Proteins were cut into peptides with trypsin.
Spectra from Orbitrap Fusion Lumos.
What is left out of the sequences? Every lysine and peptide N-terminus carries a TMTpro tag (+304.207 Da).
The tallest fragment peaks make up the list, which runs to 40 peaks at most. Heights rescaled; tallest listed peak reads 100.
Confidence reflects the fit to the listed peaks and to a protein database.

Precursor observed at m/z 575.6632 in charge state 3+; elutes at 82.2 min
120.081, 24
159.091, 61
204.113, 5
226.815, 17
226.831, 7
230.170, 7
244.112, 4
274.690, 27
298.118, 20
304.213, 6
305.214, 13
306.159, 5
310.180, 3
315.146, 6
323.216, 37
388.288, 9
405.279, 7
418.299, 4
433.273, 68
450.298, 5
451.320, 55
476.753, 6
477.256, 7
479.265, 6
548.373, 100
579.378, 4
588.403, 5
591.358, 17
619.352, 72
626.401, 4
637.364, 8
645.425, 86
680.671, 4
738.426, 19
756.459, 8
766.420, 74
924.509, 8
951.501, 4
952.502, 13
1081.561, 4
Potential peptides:
#1 QWFWQPPK (very high, 99%)
PTMs: only the fixed ones
Chemical formula: C73[13C]14H123N15[15N]4O17
Share of listed intensity explained: 83%
Cleavages seen: 7 of 7
Order taken from the database: none
Explained peaks:
mz,ion
120.081,imm(F)
159.091,imm(W)
274.690,y2 2+
305.214,intact tag
315.146,int. WQ
323.216,y3 2+
405.279,a1
433.273,b1
451.320,y1
548.373,y2
591.358,a2
619.352,b2
645.425,y3
738.426,a3
756.459,y4-NH3
766.420,b3
924.509,a4
952.502,b4